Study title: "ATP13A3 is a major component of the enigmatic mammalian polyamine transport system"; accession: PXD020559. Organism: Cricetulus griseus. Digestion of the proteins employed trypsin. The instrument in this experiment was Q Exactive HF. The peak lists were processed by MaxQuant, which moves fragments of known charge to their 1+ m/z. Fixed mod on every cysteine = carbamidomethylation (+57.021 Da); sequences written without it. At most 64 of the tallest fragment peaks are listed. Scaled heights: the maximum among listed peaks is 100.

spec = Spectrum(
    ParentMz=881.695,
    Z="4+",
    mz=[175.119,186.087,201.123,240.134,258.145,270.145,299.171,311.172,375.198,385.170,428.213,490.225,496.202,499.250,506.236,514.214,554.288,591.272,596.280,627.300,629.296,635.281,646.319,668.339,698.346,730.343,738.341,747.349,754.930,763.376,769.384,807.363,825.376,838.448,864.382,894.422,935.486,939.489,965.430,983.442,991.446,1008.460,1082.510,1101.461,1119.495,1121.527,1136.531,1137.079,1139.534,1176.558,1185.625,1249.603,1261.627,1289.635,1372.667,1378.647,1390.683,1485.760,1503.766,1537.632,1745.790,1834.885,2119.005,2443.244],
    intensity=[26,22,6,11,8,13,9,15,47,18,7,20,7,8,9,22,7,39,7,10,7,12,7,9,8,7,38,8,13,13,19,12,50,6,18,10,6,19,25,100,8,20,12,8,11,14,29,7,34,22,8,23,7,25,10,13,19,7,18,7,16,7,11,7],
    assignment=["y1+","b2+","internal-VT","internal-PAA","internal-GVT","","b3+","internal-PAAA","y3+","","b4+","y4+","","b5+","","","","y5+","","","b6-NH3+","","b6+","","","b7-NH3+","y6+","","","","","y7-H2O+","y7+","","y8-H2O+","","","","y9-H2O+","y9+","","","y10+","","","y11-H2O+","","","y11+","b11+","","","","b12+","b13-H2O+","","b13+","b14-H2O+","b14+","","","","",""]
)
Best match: ANLEAFTADKDITITNDKPAAAIGVTGSFTDAER 0.99
Mods: none
Explained intensity: 62%
Bond coverage: 18 of 33
Measured neutral mass: 3522.751 Da